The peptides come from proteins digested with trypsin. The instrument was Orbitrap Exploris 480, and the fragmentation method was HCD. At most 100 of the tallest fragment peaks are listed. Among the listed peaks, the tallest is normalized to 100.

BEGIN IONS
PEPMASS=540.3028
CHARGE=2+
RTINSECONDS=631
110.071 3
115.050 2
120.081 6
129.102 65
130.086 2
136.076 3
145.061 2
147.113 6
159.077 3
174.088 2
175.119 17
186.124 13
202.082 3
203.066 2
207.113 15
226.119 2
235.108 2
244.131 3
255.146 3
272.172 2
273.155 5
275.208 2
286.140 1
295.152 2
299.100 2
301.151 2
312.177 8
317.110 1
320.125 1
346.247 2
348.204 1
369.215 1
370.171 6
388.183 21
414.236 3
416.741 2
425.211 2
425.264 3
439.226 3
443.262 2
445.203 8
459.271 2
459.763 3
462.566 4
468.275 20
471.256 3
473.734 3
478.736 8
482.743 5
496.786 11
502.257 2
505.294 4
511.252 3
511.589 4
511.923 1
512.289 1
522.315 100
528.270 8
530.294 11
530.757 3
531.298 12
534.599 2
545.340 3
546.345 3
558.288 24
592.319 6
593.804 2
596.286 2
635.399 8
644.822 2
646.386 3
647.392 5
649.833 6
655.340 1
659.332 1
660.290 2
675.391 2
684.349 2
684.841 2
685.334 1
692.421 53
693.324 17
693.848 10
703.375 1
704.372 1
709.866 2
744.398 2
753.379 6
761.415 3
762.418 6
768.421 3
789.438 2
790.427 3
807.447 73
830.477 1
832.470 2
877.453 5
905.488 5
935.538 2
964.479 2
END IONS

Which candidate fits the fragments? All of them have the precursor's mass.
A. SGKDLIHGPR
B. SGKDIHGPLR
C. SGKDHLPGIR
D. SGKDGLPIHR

D (SGKDGLPIHR).

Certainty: 99%
Annotated peaks:
| m/z | ion |
|---|---|
| 110.071 | immonium H |
| 145.061 | b2 |
| 175.119 | y1 |
| 186.124 | GK internal |
| 244.131 | KD internal |
| 255.146 | b3-H2O |
| 273.155 | b3 |
| 286.140 | DGL internal |
| 295.152 | y2-NH3 |
| 301.151 | GKD internal |
| 312.177 | y2 |
| 348.204 | PIH internal |
| 370.171 | b4-H2O |
| 388.183 | b4 |
| 414.236 | KDGL internal |
| 425.264 | y3 |
| 445.203 | b5 |
| 459.271 | y8-H2O²⁺ |
| 459.763 | y8-NH3²⁺ |
| 468.275 | y8²⁺ |
| 496.786 | y9²⁺ |
| 522.315 | y4 |
| 530.294 | a6 |
| 531.298 | prec-H2O²⁺ |
| 558.288 | b6 |
| 635.399 | y5 |
| 655.340 | b7 |
| 675.391 | y6-NH3 |
| 692.421 | y6 |
| 768.421 | b8 |
| 789.438 | y7-H2O |
| 790.427 | y7-NH3 |
| 807.447 | y7 |
| 905.488 | b9 |
| 935.538 | y8 |